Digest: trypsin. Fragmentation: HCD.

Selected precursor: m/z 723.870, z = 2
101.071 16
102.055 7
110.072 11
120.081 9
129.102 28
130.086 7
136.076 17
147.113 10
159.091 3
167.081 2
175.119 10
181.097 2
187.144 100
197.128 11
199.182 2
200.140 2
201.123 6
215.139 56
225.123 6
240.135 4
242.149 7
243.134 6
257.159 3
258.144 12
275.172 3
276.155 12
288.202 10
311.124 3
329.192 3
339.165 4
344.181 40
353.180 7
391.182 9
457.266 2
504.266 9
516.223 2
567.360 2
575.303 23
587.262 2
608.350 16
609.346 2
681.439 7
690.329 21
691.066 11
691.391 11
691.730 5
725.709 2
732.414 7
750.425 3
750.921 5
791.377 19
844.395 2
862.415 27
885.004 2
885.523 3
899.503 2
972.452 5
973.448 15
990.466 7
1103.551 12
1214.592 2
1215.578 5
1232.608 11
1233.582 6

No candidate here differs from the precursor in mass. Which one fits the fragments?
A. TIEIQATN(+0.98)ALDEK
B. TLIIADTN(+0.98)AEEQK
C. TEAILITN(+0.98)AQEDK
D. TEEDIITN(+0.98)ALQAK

A
Totals of matched b and y ions: 14 for A, 4 for B, 2 for C and 1 for D.

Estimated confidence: firm
Peak annotations: Q immonium (101.07); E immonium (102.06); y1-H2O (129.10); y1-NH3 (130.09); y1 (147.11); a2 (187.14); b2-H2O (197.13); b2 (215.14); internal-IE-H2O (225.12); internal-IQ (242.15); internal-IE (243.13); y2-H2O (258.14); y2 (276.16); b3 (344.18); y3 (391.18); b4 (457.27); y4 (504.27); y5 (575.30); y6 (690.33); y7 (791.38); y8 (862.42); y9-NH3 (973.45); y9 (990.47); y10 (1103.55); y11-H2O (1214.59); y11-NH3 (1215.58); y11 (1232.61)